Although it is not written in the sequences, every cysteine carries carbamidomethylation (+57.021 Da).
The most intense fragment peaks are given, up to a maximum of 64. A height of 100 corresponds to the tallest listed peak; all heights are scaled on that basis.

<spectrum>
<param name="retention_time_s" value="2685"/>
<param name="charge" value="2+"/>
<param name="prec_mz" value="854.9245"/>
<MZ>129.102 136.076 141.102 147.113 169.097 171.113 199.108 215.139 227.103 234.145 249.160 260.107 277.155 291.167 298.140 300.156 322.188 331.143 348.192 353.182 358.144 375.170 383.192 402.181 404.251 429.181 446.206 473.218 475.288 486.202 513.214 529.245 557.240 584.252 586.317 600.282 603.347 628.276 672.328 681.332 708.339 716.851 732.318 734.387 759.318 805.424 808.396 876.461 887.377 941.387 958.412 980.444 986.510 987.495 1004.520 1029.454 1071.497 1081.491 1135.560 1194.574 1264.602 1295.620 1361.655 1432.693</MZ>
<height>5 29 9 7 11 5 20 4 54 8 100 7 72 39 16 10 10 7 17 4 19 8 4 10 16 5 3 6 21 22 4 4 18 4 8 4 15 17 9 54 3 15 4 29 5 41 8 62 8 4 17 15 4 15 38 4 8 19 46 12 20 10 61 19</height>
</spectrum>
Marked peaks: y1-H2O = 129.102, immonium Y = 136.076, int AP-CO = 141.102, y1 = 147.113, int AP = 169.097, int PE-CO = 199.108, int PE = 227.103, y2 = 234.145, a2 = 249.160, int MQ = 260.107, b2 = 277.155, y3 = 291.167, int APE = 298.140, int MQA = 331.143, b3 = 348.192, int PEM = 358.144, int MQAA = 402.181, y4 = 404.251, int APEM = 429.181, y5 = 475.288, int PEMQ = 486.202, int PEMQA = 557.240, y6-NH3 = 586.317, y6 = 603.347, int PEMQAA = 628.276, y13-H2O++ = 672.328, y13++ = 681.332, y14-NH3++ = 708.339, y14++ = 716.851, y7 = 734.387, y8 = 805.424, y9 = 876.461, y10-H2O = 986.510, y10-NH3 = 987.495, y10 = 1004.520, y11 = 1135.560, y12 = 1264.602, y13 = 1361.655, y14 = 1432.693
Sequence: YIAPEMQAAMQAIGSK
Confidence in the match: confident
Modifications: none; Mass error: +1.2 ppm; Share of listed intensity explained: 84%; Measured neutral mass: 1707.834 Da; Order taken from the database: Y1-I2
Likely co-fragmented peptide: IGELTLTGDINGSDFR [z=2] - b2 = 171.113, b3 = 300.156, y2 = 322.188, y7 = 808.396, y9 = 980.444, y10 = 1081.491, y11 = 1194.574, y12 = 1295.620

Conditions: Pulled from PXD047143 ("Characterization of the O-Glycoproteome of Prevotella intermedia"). Biological source: Prevotella intermedia ATCC 25611 = DSM 20706. Conditions of this sample: strain: ATCC 25611. Enzymatic digestion was performed using trypsin. The experiment used Orbitrap Fusion Lumos as its mass spectrometer.